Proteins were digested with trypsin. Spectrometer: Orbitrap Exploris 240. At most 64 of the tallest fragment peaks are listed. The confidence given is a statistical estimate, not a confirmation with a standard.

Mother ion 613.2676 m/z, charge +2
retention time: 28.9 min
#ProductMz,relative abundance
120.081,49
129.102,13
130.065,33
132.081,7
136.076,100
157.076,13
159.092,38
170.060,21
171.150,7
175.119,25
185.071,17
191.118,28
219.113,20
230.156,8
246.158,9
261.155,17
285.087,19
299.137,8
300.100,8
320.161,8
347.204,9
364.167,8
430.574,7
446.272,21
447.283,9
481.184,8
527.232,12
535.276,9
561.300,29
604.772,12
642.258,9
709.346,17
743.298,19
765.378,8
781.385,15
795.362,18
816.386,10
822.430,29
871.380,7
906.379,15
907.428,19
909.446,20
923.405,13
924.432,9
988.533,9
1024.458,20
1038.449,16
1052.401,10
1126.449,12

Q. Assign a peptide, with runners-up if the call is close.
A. VGYYTDYCNK
Match probability: 99%

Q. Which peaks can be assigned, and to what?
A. a2 = 129.102; imm Y = 136.076; y2 = 261.155; b3 = 320.161; y3 = 364.167; y4 = 527.232; y5 = 642.258; y6 = 743.298; y7 = 906.379; y8-NH3 = 1052.401; y9 = 1126.449

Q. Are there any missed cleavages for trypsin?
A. Missed cleavages: none.

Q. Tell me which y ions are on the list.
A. y2, y3, y4, y5, y6, y7 and y9.